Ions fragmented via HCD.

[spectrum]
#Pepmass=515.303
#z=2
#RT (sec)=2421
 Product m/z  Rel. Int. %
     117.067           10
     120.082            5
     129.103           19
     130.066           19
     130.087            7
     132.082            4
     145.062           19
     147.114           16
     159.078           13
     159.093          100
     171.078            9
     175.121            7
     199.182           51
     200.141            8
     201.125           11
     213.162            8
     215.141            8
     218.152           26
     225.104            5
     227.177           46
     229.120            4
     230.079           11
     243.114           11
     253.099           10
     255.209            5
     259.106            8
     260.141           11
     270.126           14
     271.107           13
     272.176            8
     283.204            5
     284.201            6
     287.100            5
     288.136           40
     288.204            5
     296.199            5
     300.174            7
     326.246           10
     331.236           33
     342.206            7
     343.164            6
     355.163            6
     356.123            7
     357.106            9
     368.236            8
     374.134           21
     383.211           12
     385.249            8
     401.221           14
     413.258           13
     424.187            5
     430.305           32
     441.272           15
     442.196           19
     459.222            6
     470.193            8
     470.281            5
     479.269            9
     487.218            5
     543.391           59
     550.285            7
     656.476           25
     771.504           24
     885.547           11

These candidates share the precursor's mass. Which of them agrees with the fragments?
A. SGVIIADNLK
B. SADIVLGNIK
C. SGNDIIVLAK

Select C (SGNDIIVLAK).

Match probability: 0.99
Peak labels:
543.391  y5
331.236  y3
430.305  y4
218.152  y2
656.476  y6
771.504  y7
374.134  b4
145.062  b2
129.103  y1-H2O
147.114  y1
441.272  internal DIIV
201.125  y2-NH3
885.547  y8
326.246  internal IIV
117.067  a2
357.106  b4-NH3
200.141  y2-H2O
259.106  b3
470.193  b5-NH3
130.087  y1-NH3
342.206  internal DII
356.123  b4-H2O
343.164  internal NDI
459.222  a5
284.201  internal VLA
287.100  internal GND
487.218  b5